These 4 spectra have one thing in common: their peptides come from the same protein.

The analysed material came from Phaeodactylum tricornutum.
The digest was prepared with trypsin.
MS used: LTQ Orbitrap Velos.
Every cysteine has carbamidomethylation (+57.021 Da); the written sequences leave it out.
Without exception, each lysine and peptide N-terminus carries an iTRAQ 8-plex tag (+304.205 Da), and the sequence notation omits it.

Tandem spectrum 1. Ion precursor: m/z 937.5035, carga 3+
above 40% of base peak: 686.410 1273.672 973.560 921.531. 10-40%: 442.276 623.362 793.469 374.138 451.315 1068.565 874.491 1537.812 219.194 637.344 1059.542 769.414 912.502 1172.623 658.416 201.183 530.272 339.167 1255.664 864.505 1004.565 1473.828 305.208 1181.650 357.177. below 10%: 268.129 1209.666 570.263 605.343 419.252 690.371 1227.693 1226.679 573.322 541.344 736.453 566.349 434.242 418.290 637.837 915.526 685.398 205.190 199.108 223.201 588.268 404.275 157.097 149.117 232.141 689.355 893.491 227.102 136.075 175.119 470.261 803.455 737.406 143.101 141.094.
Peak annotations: internal TP at 199.108 | internal PE at 227.102 | internal PTSA at 357.177 | internal PEM(ox) at 374.138 | b2 at 419.252 | y1 at 451.315 | internal PTSAI at 470.261 | y2 at 566.349 | b4 at 573.322 | internal PEM(ox)LT at 588.268 | y3 at 623.362 | a5 at 658.416 | b5 at 686.410 | y4 at 736.453 | y13-CH4SO++ at 737.406 | y13++ at 769.414 | y5 at 793.469 | y6 at 864.505 | b7 at 912.502 | y7 at 921.531 | y8-CH4SO at 1004.565 | b8 at 1059.542 | y8 at 1068.565 | b9 at 1172.623 | y9 at 1181.650 | b10-CH4SO at 1209.666 | b10-H2O at 1255.664 | b10 at 1273.672 | y13 at 1537.812
Candidates:
1. GGPGLPEM(ox)LTPTSAIM(ox)GAGLGDK	0.99

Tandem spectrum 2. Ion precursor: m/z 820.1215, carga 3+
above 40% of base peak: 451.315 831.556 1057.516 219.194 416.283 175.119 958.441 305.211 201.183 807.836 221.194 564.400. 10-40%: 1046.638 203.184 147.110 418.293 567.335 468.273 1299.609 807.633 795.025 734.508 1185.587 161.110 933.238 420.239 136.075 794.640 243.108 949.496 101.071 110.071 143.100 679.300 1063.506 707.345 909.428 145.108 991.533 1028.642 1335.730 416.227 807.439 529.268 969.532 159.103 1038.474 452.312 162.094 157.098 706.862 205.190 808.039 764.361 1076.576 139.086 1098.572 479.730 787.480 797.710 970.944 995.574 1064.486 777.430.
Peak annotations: imm. Q at 101.071 | imm. Y at 136.075 | intact tag at 305.211 | y5++ at 416.283 | y1 at 451.315 | b1 at 468.273 | y2 at 564.400 | b2 at 567.335 | y4 at 734.508 | y5 at 831.556 | b5 at 958.441 | y8-H2O at 1028.642 | y8 at 1046.638 | b6 at 1057.516 | b7 at 1185.587 | b8 at 1299.609
Candidates:
1. YVM(ox)EDVQNIGGTPGLIK	0.99

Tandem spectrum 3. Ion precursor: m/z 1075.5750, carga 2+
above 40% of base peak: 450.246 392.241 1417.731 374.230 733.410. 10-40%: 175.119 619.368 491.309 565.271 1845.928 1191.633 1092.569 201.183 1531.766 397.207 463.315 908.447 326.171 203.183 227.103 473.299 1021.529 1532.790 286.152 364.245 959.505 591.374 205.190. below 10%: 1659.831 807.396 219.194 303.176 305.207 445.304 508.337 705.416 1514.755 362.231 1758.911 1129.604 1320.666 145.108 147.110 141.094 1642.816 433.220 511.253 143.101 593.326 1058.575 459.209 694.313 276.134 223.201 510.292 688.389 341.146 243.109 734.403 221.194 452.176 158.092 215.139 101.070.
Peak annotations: imm. Q at 101.070 | y1-NH3 at 158.092 | y1 at 175.119 | internal IT at 215.139 | internal PE at 227.103 | internal QN at 243.109 | internal FQ at 276.134 | y2-NH3 at 286.152 | y2 at 303.176 | internal PEV at 326.171 | internal NPE at 341.146 | a1 at 364.245 | b1 at 392.241 | internal PEVA at 397.207 | y3-NH3 at 433.220 | y3 at 450.246 | internal TLED at 459.209 | a2 at 463.315 | b2-H2O at 473.299 | b2 at 491.309 | internal PEVAI at 510.292 | y4 at 565.271 | a3 at 591.374 | b3 at 619.368 | y5 at 694.313 | a4 at 705.416 | b4 at 733.410 | y6 at 807.396 | y7 at 908.447 | b6 at 959.505 | y8 at 1021.529 | b7 at 1058.575 | y9 at 1092.569 | b8 at 1129.604 | y10 at 1191.633 | y11 at 1320.666 | y12 at 1417.731 | y13-NH3 at 1514.755 | y13 at 1531.766 | y14-NH3 at 1642.816 | y14 at 1659.831 | y15 at 1758.911
Candidates:
1. SVQNPEVAITLEDFQR	0.99

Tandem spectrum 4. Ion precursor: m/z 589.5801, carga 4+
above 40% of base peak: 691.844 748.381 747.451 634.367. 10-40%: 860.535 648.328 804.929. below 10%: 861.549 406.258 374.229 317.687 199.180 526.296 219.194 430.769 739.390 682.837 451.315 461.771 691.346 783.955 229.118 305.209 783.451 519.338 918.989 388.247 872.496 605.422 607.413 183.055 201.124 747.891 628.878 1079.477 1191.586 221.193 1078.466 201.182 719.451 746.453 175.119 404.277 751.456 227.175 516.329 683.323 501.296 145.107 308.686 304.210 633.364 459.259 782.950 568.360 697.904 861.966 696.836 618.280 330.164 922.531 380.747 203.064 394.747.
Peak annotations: y1 at 175.119 | internal LL-CO at 199.180 | internal IS at 201.124 | internal SD at 203.064 | internal LL at 227.175 | internal ID at 229.118 | y2++ at 304.210 | intact tag at 305.209 | b1 at 406.258 | y4++ at 461.771 | b2 at 519.338 | y5++ at 526.296 | y2 at 607.413 | b3 at 634.367 | y7++ at 648.328 | y8-H2O++ at 682.837 | y8-NH3++ at 683.323 | y8++ at 691.844 | a4 at 719.451 | y9-H2O++ at 739.390 | b4 at 747.451 | y9++ at 748.381 | y10++ at 804.929 | b5 at 860.535 | y12++ at 918.989 | y4 at 922.531
Candidates:
1. TIDLLISDEEWEKR	0.99

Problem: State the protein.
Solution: dihydroxy-acid dehydratase (PHATRDRAFT_20547, B7G0B2).

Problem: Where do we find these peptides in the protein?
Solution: SVQNPEVAITLEDFQR (277-292), YVMEDVQNIGGTPGLIK (309-325), GGPGLPEMLTPTSAIMGAGLGDK (436-458), TIDLLISDEEWEKR (508-521).

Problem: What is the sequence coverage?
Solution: That is 70 of 555 residues, so 13%.